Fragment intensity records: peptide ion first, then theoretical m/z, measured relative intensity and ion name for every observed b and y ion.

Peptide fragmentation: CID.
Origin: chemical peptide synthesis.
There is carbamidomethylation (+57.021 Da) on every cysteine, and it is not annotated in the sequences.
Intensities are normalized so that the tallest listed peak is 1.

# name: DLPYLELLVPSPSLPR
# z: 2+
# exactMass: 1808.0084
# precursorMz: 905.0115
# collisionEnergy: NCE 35
569.341   0.04 y5+
656.373   0.01 y6+
731.361   0.01 b6+
753.425   1.00 y7+
790.956   0.06 y14++
844.445   0.05 b7+
852.494   0.27 y8+
957.529   0.23 b8+
965.578   0.04 y9+
1056.598   0.72 b9+
1078.662   0.02 y10+
1153.650   0.01 b10+
1207.704   0.01 y11+
1240.682   0.02 b11+
1537.851   0.02 b14+
END

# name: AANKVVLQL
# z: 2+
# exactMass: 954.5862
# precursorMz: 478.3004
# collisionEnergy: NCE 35
143.081   0.02 b2+
242.648   0.22 b5++
257.124   0.01 b3+
260.160   0.19 y2+
348.724   0.05 b7++
373.245   0.37 y3+
385.219   0.07 b4+
407.263   0.03 y7++
412.753   1.00 b8++
442.782   0.02 y8++
472.313   0.01 y4+
484.288   0.07 b5+
571.381   0.05 y5+
583.356   0.51 b6+
696.440   0.35 b7+
699.476   0.02 y6+
813.519   0.09 y7+
824.499   0.20 b8+
END

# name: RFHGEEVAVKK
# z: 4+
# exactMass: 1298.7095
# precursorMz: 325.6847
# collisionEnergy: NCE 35
147.113   0.05 y1+
187.642   0.04 y3++
221.121   0.17 b3++
223.160   0.10 y4++
249.632   0.04 b4++
272.694   0.15 y5++
275.208   0.11 y2+
287.168   0.02 y8+++
304.177   0.09 b2+
309.487   0.03 b8+++
314.154   0.17 b5++
332.854   0.04 y9+++
337.216   0.02 y6++
374.276   0.26 y3+
378.675   1.00 b6++
385.209   0.02 b10+++
428.209   0.38 b7++
430.248   0.25 y8++
441.236   0.05 b3+
445.313   0.21 y4+
463.728   0.14 b8++
544.382   0.02 y5+
END

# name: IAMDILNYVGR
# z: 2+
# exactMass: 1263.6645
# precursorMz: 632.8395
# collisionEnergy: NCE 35
185.128   0.05 b2+
232.140   0.32 y2+
316.169   0.03 b3+
331.209   0.25 y3+
431.196   0.26 b4+
494.272   0.35 y4+
540.779   0.55 y9++
544.280   0.47 b5+
576.298   0.08 y10++
608.315   0.80 y5+
657.364   0.29 b6+
721.399   1.00 y6+
771.407   0.13 b7+
834.483   0.25 y7+
934.470   0.10 b8+
949.510   0.33 y8+
1033.539   0.35 b9+
1080.551   0.48 y9+
1090.560   0.11 b10+
1151.588   0.08 y10+
END

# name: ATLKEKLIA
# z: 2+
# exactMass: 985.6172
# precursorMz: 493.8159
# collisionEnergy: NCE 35
173.092   0.16 b2+
203.139   0.18 y2+
351.231   0.04 y6++
392.750   0.11 b7++
407.773   0.31 y7++
414.271   0.11 b4+
444.318   0.07 y4+
449.292   1.00 b8++
458.297   0.31 y8++
543.314   0.07 b5+
573.361   0.18 y5+
671.409   0.18 b6+
701.456   0.18 y6+
784.493   0.33 b7+
814.540   0.09 y7+
END